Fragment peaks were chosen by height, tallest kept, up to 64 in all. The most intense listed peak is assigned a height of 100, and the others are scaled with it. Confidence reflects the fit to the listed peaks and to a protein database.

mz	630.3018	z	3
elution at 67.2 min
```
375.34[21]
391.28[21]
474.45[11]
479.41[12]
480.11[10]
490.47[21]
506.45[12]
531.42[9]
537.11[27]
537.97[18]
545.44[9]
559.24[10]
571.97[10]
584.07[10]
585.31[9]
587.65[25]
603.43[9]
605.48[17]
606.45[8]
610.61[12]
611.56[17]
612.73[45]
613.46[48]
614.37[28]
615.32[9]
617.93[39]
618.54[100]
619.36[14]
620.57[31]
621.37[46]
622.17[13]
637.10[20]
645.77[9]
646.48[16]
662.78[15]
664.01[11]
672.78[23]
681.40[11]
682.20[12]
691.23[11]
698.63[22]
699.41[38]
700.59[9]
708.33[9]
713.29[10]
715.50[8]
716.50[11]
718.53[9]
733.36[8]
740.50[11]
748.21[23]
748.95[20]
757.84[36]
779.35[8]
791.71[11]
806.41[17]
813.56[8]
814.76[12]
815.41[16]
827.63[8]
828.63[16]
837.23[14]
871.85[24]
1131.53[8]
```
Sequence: SQTFSTYADNQTAVDIK
Probability: 0.90
Mods: none | Molecular formula: C81H125N21O31
Fragment assignments: 375.34: y3, 474.45: y4, 545.44: y5, 646.48: y6, 713.29: y13++, 672.78: b12++, 708.33: b13++, 757.84: b14++, 871.85: b16++, 613.46: b11-H2O++, 699.41: b13-H2O++, 815.41: b7 or b15++

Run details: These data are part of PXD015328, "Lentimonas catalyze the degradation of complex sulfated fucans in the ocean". Cells harvested mid-exponential, washed, sonicated for soluble proteins; 15 µg separated by SDS-PAGE, lanes cut into ten slices, trypsin in-gel digestion; nanoACQUITY UPLC C18 reversed-phase coupled to LTQ-Orbitrap MS/MS. Sample conditions: organism: Lentimonas sp; material: cells; extract: soluble proteins, in-gel tryptic digest. Cleavage enzyme: trypsin. Mass spectrometer LTQ Orbitrap, fragmentation CID. MS2 resolution: low (0.5 m/z tolerance).